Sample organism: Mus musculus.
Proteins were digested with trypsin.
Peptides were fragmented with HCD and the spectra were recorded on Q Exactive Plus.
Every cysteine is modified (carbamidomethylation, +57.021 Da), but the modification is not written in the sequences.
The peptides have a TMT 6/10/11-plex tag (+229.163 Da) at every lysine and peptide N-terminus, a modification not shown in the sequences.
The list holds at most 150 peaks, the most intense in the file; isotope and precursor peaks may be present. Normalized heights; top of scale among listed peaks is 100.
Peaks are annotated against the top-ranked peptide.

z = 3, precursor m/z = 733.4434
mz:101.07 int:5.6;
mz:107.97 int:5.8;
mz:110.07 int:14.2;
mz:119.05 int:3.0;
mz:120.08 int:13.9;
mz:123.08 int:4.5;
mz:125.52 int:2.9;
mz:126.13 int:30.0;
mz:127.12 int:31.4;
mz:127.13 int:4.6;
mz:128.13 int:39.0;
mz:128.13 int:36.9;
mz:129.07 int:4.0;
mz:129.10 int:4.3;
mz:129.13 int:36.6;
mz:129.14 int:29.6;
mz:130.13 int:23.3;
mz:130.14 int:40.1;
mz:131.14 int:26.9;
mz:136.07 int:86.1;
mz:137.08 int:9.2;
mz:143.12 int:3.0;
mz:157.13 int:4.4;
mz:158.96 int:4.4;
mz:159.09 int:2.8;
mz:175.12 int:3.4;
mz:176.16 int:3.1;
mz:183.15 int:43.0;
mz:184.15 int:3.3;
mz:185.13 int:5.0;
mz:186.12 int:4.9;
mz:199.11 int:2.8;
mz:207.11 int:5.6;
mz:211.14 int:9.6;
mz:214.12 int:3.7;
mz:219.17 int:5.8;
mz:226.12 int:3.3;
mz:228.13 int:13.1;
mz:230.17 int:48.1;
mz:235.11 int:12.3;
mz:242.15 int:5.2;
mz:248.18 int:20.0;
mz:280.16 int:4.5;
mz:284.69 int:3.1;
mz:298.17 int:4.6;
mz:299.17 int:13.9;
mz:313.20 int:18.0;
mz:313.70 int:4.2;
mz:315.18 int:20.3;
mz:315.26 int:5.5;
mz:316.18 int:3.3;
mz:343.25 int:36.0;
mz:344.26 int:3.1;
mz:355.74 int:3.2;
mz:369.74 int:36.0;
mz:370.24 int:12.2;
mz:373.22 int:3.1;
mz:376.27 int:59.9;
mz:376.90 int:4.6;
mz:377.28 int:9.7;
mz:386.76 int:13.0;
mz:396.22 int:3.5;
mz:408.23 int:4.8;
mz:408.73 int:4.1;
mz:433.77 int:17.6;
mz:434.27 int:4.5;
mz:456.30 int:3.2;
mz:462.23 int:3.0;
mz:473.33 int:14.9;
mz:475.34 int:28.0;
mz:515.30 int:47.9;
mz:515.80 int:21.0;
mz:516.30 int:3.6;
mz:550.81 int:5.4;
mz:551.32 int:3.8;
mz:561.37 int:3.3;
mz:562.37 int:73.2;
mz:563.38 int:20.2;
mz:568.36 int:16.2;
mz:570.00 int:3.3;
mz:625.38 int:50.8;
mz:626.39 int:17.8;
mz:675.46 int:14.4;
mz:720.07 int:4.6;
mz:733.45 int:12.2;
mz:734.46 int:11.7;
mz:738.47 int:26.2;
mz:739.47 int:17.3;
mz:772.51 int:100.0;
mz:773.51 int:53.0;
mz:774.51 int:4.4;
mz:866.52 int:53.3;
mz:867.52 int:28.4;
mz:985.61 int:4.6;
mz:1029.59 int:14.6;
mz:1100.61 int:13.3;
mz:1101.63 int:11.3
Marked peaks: 376.27 is y1, 475.34 is y2, 562.37 is y3, 675.46 is y4, 772.51 is y5, 386.76 is y5^2+, 985.61 is y7, 343.25 is b1, 568.36 is b3, 625.38 is b4, 738.47 is b5, 866.52 is b6, 1029.59 is b7, 1100.61 is b8, 315.26 is a1, 157.13 is int AL-CO, 183.15 is int PI-CO, 185.13 is int AL, 186.12 is int NV-CO, 207.11 is int YA-CO, 211.14 is int PI, 214.12 is int NV, 226.12 is int PQ, 228.13 is int LN, 235.11 is int YA, 242.15 is int LQ, 280.16 is int PIS-H2O, 298.17 is int PIS, 299.17 is int QGL, 396.22 is int PQGL, 462.23 is int GLQY, 101.07 is Imm-Q, 136.07 is Imm-Y, 230.17 is tag ion, 126.13 is reporter ion, 127.12 is reporter ion, 127.13 is reporter ion, 128.13 is reporter ion, 128.13 is reporter ion, 129.13 is reporter ion, 129.14 is reporter ion, 130.13 is reporter ion, 130.14 is reporter ion, 131.14 is reporter ion, 137.08 is Imm-Y isotope, 184.15 is int PI-CO isotope, 344.26 is b1 isotope, 377.28 is y1 isotope, 563.38 is y3 isotope, 626.39 is b4 isotope, 739.47 is b5 isotope, 773.51 is y5 isotope, 774.51 is y5 2nd isotope, 867.52 is b6 isotope, 1101.63 is b8 isotope
Proposed sequence: LPQGLQYALNVPISVK
How sure: near certain
Chemical formula: C97[13C]8H174N22[15N]2O26; Monoisotopic mass: 2197.3240 Da; Mass error: -7.1 ppm; Explained intensity: 77%; Backbone bonds with an ion: 13 of 15; Neutral mass: 2197.308 Da; Residues the ladder does not order: P2-Q3, N10-V11